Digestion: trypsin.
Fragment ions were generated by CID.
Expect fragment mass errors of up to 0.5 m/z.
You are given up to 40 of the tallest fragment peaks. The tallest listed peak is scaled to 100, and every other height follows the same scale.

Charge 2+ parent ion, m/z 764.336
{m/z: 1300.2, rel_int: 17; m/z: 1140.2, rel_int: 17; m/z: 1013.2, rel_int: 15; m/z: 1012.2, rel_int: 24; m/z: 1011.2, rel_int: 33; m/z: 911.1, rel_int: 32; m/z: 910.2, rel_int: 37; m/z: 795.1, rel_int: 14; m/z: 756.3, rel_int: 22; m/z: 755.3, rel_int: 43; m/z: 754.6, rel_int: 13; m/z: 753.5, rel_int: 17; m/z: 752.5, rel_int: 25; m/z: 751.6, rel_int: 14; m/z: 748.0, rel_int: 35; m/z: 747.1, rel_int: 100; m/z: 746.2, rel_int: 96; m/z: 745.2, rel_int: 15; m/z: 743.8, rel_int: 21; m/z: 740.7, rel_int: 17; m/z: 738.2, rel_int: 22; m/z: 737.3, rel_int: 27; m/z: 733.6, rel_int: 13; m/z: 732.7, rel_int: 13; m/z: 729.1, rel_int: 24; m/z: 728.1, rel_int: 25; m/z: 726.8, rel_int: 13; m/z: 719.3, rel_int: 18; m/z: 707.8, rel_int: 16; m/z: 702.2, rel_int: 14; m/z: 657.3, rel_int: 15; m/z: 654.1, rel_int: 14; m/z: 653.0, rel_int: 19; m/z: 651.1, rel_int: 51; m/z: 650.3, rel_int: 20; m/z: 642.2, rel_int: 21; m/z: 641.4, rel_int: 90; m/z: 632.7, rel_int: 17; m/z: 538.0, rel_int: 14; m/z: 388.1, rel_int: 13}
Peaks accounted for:
- 538.0: y4
- 651.1: y11++
- 653.0: y5
- 707.8: y12++
- 755.3: precursor-H2O++
- 910.2: y8
- 1011.2: y9
- 1012.2: y9 13C
- 1140.2: y10
- 1300.2: y11
Shortlist:
  LNC(+57.02)ETGSLDDEFK: 99%
PTMs: carbamidomethylation on C3; Chemical formula: C63H98N16O26S; Theoretical neutral mass: 1526.6559 Da; Intensity explained: 25%